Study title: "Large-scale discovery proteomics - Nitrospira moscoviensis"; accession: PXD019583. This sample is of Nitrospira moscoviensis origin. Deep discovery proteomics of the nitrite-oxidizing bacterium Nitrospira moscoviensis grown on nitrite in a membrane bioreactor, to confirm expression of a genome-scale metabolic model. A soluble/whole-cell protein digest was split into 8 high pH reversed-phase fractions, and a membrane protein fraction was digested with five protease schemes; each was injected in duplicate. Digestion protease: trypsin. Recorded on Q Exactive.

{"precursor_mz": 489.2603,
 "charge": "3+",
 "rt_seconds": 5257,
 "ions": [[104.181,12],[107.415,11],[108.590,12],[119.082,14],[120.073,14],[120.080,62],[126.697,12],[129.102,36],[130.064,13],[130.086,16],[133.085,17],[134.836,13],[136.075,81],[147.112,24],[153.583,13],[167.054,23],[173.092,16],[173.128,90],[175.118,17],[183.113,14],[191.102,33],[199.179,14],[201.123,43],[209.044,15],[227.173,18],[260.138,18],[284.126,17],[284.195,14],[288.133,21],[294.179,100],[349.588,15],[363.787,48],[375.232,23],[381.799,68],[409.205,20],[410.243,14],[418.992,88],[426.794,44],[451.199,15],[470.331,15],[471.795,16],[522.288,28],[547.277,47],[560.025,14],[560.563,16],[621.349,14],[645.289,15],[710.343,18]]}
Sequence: TWYPPVTVIDFK 99%
Modifications: none | Calculated monoisotopic mass: 1464.7653 Da | Error: -4.2 ppm | Intensity explained: 33% | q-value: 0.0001 | Precursor neutral mass: 1464.759 Da
Identified fragments: y1 = 147.11, y2 = 294.18, y3 = 409.21, y4 = 522.29, y5 = 621.35, b2 = 288.13, b3 = 451.20, y1-H2O = 129.10, y1-NH3 = 130.09, a2 = 260.14, immonium F = 120.08, immonium Y = 136.08